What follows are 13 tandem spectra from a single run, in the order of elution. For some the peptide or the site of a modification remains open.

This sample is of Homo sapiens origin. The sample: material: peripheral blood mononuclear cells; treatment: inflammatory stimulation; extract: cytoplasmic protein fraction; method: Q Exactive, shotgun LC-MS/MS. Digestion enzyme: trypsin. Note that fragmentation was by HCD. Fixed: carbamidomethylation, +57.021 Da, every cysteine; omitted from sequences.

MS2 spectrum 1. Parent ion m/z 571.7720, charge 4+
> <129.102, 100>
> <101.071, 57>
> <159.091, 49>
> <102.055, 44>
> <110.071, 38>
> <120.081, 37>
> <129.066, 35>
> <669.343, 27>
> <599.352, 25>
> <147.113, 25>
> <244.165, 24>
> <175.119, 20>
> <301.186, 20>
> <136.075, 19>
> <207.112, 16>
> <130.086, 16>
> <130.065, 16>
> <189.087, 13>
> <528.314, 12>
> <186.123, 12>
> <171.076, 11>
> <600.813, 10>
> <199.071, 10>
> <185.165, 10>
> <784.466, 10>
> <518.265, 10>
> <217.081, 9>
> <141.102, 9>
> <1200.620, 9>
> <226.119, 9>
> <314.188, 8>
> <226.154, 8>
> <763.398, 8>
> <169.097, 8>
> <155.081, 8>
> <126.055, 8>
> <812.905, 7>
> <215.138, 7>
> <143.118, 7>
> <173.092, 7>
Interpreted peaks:
y1: 147.113
y2: 244.165
y3: 301.186
y6: 528.314
y7: 599.352
y9: 784.466
y13: 1200.620
y13(2+): 600.813
y14(2+): 669.343
y16(2+): 812.905
b2: 129.066
y1-H2O: 129.102
y1-NH3: 130.086
y2-H2O: 226.154
a2: 101.071
internal-GP: 155.081
internal-GK: 186.123
internal-ES-CO: 189.087
internal-ES-H2O: 199.071
internal-ES: 217.081
imm. E: 102.055
imm. H: 110.071
imm. W: 159.091
Interpretation: GAESEWTWHGETEGKAGAVGPK (prob. 0.90)

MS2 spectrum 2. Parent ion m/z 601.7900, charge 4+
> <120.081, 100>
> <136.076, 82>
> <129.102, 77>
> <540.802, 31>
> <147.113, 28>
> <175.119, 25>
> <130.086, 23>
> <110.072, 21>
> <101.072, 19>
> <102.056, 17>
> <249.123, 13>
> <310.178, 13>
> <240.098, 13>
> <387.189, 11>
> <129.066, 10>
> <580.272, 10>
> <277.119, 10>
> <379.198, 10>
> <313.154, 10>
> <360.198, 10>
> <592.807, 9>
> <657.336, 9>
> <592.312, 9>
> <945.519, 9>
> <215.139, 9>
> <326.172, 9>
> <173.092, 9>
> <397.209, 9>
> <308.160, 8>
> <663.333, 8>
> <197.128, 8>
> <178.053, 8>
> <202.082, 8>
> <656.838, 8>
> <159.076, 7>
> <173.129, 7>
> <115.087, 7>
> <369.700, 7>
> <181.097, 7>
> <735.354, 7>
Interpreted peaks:
y1: 147.113
y2: 310.178
y8: 945.519
b2: 277.119
y1-H2O: 129.102
y1-NH3: 130.086
y10-H2O(2+): 592.312
y10-NH3(2+): 592.807
y11-NH3(2+): 656.838
a2: 249.123
internal-SA: 159.076
internal-SN: 202.082
imm. Q: 101.072
imm. E: 102.056
imm. H: 110.072
imm. F: 120.081
imm. Y: 136.076
y11-NH3(2+) iso1: 657.336
Interpretation: FEQSASNFYQQQAEGHKLYK selected as M+1 (prob. 0.60) or anything else (prob. 0.40)

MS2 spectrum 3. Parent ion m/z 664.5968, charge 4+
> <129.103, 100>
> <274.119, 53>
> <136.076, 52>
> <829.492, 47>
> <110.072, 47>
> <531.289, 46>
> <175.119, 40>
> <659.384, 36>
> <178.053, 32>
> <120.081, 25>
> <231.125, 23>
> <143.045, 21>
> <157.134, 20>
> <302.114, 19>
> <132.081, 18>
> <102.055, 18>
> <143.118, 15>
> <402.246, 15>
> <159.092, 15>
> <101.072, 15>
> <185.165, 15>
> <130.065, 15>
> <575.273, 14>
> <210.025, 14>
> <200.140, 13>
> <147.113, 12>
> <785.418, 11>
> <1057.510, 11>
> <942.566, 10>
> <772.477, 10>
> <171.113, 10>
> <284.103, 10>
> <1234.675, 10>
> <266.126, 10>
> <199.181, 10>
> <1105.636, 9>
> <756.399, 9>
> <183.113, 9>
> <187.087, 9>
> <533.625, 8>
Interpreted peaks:
y1: 175.119
y3: 402.246
y4: 531.289
y5: 659.384
y6: 772.477
y7: 829.492
y8: 942.566
y9: 1105.636
y10: 1234.675
y13(3+): 533.625
y19(3+): 785.418
b2: 302.114
b8: 1057.510
b2-H2O: 284.103
a2: 274.119
internal-LG-CO: 143.118
internal-LG: 171.113
internal-HQ: 266.126
imm. Q: 101.072
imm. E: 102.055
imm. H: 110.072
imm. Y: 136.076
imm. W: 159.092
Interpretation: DWEENRVKHQVEYLGLKENIR (prob. 0.99)

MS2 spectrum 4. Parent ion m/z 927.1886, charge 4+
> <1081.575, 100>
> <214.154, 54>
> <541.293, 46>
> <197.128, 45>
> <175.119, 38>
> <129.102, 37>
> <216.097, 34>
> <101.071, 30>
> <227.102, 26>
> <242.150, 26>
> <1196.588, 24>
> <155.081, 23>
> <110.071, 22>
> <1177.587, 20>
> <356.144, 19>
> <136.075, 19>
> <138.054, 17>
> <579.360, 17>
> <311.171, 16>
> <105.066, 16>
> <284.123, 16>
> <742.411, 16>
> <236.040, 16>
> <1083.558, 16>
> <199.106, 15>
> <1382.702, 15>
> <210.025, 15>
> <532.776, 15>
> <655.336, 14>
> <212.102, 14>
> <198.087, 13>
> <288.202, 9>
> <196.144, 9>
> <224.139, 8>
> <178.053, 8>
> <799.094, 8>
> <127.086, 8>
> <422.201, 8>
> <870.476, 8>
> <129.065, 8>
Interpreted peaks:
y1: 175.119
y2: 288.202
y4: 579.360
y6: 870.476
y8: 1081.575
y8(2+): 541.293
y11: 1382.702
b2: 242.150
y8-NH3(2+): 532.776
b2-H2O: 224.139
b3-H2O: 311.171
a1: 101.071
a2: 214.154
internal-GP-CO: 127.086
internal-GP: 155.081
internal-SQ-H2O: 198.087
internal-PE-CO: 199.106
internal-PN: 212.102
internal-SQ: 216.097
internal-PE: 227.102
internal-GPE: 284.123
internal-PEE: 356.144
imm. H: 110.071
imm. Y: 136.075
Interpretation: QLSQATAAATNHTTDN[Deamidated]GVGPEEESVDPNQYYKIR (prob. 0.55) or QLSQATAAATNHTTDNGVGPEEESVDPNQYYKIR selected as M+1 (prob. 0.15) or QLSQATAAATN[Deamidated]HTTDNGVGPEEESVDPNQYYKIR (prob. 0.10) or QLSQ[Deamidated]ATAAATNHTTDNGVGPEEESVDPNQYYKIR (prob. 0.10)

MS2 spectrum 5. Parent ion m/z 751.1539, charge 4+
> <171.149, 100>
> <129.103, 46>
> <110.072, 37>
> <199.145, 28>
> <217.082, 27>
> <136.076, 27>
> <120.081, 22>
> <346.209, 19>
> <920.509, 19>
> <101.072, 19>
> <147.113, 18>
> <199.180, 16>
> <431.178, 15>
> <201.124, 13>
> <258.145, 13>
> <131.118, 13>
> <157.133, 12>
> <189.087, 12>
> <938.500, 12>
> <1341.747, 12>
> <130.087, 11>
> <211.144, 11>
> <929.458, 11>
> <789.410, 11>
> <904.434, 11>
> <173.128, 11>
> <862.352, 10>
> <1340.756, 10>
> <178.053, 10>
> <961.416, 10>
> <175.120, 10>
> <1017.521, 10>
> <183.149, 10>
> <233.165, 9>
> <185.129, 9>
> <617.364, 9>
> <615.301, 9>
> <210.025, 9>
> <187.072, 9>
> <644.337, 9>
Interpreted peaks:
y1: 147.113
y3: 346.209
y6: 617.364
y8: 789.410
y9: 904.434
y10: 1017.521
y13: 1340.756
b2: 199.145
y1-H2O: 129.103
y1-NH3: 130.087
y2-NH3: 258.145
a2: 171.149
internal-IA-CO: 157.133
internal-TV-CO: 173.128
internal-PL-CO: 183.149
internal-IA: 185.129
internal-AD: 187.072
internal-SE-CO: 189.087
internal-TV: 201.124
internal-PL: 211.144
internal-SE: 217.082
internal-SEVD: 431.178
imm. Q: 101.072
imm. H: 110.072
Interpretation: VVSEVDIAKADPAAASHPLLLN[Deamidated]GDATVAQK (prob. 0.90)

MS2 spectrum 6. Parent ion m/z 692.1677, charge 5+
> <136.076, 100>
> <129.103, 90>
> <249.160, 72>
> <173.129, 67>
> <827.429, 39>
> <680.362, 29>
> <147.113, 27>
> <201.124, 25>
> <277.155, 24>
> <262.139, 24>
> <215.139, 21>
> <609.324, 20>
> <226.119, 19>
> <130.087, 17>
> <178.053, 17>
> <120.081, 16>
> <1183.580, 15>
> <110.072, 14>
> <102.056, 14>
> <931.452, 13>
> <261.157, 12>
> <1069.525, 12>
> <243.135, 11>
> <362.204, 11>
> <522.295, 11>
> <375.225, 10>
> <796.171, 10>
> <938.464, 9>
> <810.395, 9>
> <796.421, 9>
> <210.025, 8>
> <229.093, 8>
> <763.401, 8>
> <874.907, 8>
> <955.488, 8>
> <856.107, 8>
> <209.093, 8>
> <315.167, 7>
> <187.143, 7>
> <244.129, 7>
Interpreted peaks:
y1: 147.113
y2: 261.157
y3: 362.204
y14(2+): 810.395
y15(2+): 874.907
y16(2+): 931.452
b2: 277.155
y1-H2O: 129.103
y1-NH3: 130.087
y2-NH3: 244.129
a2: 249.160
internal-VTN: 315.167
imm. E: 102.056
imm. H: 110.072
imm. F: 120.081
imm. Y: 136.076
Interpretation: LYLENKIHTLELKLEESHNRFSATEVTNK (prob. 0.90)

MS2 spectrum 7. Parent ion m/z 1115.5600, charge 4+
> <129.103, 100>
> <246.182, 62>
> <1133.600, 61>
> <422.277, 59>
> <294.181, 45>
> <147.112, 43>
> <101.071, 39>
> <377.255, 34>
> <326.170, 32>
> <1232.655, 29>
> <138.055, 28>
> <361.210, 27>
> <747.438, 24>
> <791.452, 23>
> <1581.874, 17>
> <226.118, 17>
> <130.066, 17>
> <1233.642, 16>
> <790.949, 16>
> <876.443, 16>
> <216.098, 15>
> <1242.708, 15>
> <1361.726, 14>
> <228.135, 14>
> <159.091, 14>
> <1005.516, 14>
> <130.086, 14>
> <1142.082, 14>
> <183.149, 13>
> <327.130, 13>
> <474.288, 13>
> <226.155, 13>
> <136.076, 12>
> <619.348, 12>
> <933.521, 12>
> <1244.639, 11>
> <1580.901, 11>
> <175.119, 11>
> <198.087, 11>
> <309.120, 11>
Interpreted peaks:
y1: 147.112
y2: 246.182
y3: 361.210
y4: 474.288
y11: 1242.708
y14: 1580.901
y14(2+): 790.949
b2: 226.155
b4: 422.277
b7: 747.438
b8: 933.521
b10: 1133.600
b11: 1232.655
y1-H2O: 129.103
y1-NH3: 130.086
internal-QS-H2O: 198.087
internal-QS: 216.098
internal-PQ: 226.118
internal-VQ: 228.135
internal-PPV: 294.181
internal-PLD: 326.170
internal-PPVPLD: 619.348
imm. Q: 101.071
imm. W: 159.091
y14(2+) iso1: 791.452
Interpretation: KPPVPLDWAEVQSQGEETNASDQQNEPQLGLKDQQVLDVK selected as M+1 (prob. 0.75) or KPPVPLDWAEVQSQGEETNASDQQN[Deamidated]EPQLGLKDQQVLDVK (prob. 0.05) or anything else (prob. 0.20)

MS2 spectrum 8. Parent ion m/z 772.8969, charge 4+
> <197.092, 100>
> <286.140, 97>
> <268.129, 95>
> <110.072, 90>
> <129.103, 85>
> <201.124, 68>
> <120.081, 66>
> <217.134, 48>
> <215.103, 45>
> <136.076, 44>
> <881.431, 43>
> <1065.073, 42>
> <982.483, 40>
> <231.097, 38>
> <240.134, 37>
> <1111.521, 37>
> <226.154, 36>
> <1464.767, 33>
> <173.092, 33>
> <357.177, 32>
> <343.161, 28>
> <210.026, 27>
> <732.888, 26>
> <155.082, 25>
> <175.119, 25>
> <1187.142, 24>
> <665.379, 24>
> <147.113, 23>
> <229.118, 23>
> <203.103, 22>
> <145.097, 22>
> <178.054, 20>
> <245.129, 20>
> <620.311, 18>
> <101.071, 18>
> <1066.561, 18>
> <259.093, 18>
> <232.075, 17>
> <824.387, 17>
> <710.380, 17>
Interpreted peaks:
y1: 175.119
y8: 881.431
y9: 982.483
y10: 1111.521
y11(2+): 620.311
y13: 1464.767
y13(2+): 732.888
y19(2+): 1065.073
y19(3+): 710.380
y21(2+): 1187.142
b2: 215.103
b3: 286.140
b4: 357.177
b2-H2O: 197.092
b3-H2O: 268.129
internal-TA-CO: 145.097
internal-TA-H2O: 155.082
internal-TA: 173.092
internal-TE-CO: 203.103
internal-PF-CO: 217.134
internal-PK: 226.154
internal-TE: 231.097
internal-PF: 245.129
internal-EE: 259.093
internal-PFHGLL: 665.379
imm. H: 110.072
imm. F: 120.081
Interpretation: [Acetyl]-ATAATEEPFPFHGLLPKKETGAASFLCR (prob. 0.90)

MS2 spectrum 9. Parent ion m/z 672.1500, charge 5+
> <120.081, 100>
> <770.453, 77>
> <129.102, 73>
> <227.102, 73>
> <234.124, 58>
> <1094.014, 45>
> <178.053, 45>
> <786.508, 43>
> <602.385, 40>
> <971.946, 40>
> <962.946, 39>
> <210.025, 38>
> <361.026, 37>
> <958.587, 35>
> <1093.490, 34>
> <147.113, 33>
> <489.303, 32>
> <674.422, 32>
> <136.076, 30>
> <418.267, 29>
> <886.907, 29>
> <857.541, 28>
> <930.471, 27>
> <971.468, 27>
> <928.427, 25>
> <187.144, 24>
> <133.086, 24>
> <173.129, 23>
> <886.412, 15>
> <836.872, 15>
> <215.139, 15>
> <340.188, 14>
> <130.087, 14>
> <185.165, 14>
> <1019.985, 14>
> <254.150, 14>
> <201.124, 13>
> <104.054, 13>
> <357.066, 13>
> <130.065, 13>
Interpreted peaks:
y1: 147.113
y4: 418.267
y5: 489.303
y6: 602.385
y8: 786.508
y9: 857.541
y10: 958.587
b15(2+): 836.872
b16(2+): 886.412
b20(2+): 1093.490
y1-H2O: 129.102
y1-NH3: 130.087
y4-NH3(2+): 201.124
b17-NH3(2+): 928.427
b18-NH3(2+): 971.946
b19-H2O(2+): 1019.985
a2: 234.124
internal-TL-CO: 187.144
internal-TL: 215.139
internal-PE: 227.102
internal-PEI: 340.188
imm. F: 120.081
b16(2+) iso1: 886.907
Interpretation: NFTGRNDANPETHAFVTSPEIVTALAIAGTLK selected as M+1 (prob. 0.85) or anything else (prob. 0.15)

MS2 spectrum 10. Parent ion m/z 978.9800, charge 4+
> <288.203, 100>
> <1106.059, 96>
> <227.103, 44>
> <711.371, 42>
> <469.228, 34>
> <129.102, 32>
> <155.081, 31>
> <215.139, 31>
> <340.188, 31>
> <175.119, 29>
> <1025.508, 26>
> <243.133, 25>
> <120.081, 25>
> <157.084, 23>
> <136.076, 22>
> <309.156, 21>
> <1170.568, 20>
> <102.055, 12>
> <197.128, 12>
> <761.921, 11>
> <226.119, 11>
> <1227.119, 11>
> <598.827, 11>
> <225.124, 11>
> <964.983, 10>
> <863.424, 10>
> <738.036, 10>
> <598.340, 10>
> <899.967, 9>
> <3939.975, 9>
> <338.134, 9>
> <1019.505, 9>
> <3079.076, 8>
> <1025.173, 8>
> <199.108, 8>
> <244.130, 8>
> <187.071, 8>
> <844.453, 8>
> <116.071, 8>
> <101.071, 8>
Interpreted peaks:
y1: 175.119
y2: 288.203
y7: 711.371
y11(2+): 598.340
y14(2+): 761.921
y16(2+): 899.967
y20(2+): 1106.059
y21(2+): 1170.568
y22(2+): 1227.119
y30(3+): 1025.173
b2: 243.133
b4: 469.228
b2-H2O: 225.124
a1: 102.055
a2: 215.139
internal-PG: 155.081
internal-GE: 187.071
internal-EP-CO: 199.108
internal-EP: 227.103
internal-PGPG: 309.156
internal-LEP: 340.188
imm. Q: 101.071
imm. F: 120.081
y30(3+) iso1: 1025.508
Interpretation: ELEPELEPGPGPGSALEPGEEFEIVDRSQLPGPGDLR (prob. 0.90)

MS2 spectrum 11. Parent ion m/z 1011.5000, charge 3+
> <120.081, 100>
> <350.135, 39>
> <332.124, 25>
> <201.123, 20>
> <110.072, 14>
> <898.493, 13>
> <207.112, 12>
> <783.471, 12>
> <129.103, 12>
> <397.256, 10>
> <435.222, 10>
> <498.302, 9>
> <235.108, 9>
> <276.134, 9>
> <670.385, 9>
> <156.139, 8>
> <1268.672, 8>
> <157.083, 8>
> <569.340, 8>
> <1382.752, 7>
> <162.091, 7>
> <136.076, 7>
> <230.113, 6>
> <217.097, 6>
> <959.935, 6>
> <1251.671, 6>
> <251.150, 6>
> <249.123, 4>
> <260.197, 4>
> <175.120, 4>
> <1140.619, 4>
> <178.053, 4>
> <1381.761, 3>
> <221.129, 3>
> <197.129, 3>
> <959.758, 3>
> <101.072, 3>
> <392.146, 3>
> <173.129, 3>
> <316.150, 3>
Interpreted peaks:
y2: 260.197
y3: 397.256
y4: 498.302
y5: 569.340
y6: 670.385
y7: 783.471
y8: 898.493
y10: 1140.619
y11: 1268.672
y12: 1381.761
b2: 235.108
b3: 350.135
y1-H2O: 129.103
y11-NH3: 1251.671
b2-H2O: 217.097
b3-H2O: 332.124
a2: 207.112
internal-IS-CO: 173.129
internal-IS: 201.123
internal-TF-CO: 221.129
internal-TQ: 230.113
internal-TF: 249.123
internal-HL: 251.150
internal-FQ: 276.134
internal-SDI: 316.150
imm. Q: 101.072
imm. H: 110.072
imm. F: 120.081
Interpretation: FSDISSTTFQCFTQLQELDLTATHLK selected as M+1 (prob. 0.90)

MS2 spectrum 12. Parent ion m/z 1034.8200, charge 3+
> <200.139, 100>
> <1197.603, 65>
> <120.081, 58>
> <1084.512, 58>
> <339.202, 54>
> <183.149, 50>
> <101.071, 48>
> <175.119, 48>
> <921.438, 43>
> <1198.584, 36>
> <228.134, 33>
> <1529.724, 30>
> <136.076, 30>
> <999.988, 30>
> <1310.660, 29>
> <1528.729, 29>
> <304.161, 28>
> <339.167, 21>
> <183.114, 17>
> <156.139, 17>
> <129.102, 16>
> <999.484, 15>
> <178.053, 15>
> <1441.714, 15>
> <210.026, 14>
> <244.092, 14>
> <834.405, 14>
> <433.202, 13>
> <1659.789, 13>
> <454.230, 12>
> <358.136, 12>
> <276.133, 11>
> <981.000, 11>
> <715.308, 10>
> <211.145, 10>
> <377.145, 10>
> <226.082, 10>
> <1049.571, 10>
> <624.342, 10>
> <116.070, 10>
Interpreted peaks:
y1: 175.119
y2: 304.161
y3: 433.202
y6: 834.405
y7: 921.438
y8: 1084.512
y9: 1197.603
y10: 1310.660
y11: 1441.714
y12: 1528.729
y13: 1659.789
y16(2+): 999.484
b2: 228.134
b3-NH3: 339.167
b6-NH3: 715.308
a2: 200.139
internal-PI-CO: 183.149
internal-PI: 211.145
internal-QD: 244.092
internal-FQ: 276.133
internal-PIQ: 339.202
internal-QDN: 358.136
internal-DNF: 377.145
internal-DPIQ: 454.230
imm. Q: 101.071
imm. F: 120.081
imm. Y: 136.076
y16(2+) iso1: 999.988
y12 iso1: 1529.724
Interpretation: NLQDNFQEDPIQMSMIIYSCLKEER selected as M+1 (prob. 0.90)

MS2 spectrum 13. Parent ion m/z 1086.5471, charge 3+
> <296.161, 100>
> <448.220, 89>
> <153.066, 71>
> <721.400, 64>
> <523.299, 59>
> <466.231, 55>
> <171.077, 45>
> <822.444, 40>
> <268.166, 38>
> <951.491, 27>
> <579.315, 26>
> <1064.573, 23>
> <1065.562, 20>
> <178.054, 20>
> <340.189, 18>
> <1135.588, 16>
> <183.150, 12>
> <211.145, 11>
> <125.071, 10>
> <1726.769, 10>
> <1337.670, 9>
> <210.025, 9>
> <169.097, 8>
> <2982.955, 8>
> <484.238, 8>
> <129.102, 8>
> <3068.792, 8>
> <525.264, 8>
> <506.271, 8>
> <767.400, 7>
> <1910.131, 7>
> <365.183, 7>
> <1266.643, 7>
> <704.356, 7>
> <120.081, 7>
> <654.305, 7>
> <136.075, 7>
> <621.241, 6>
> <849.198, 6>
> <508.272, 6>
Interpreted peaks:
y5: 523.299
y7: 721.400
y8: 822.444
y9: 951.491
y10: 1064.573
y11: 1135.588
y12: 1266.643
y13: 1337.670
b3: 296.161
b5: 484.238
y5-NH3: 506.271
b4-H2O: 365.183
b5-H2O: 466.231
b6-H2O: 579.315
a3: 268.166
internal-PA: 169.097
internal-LP-CO: 183.150
internal-LP: 211.145
internal-PLE: 340.189
internal-PAPLE: 508.272
internal-PLENA: 525.264
internal-PLENAE: 654.305
Interpretation: [Gln->pyro-Glu]-QLASTLPAPLENAELCTQAMALETPTPGPPR (prob. 0.90)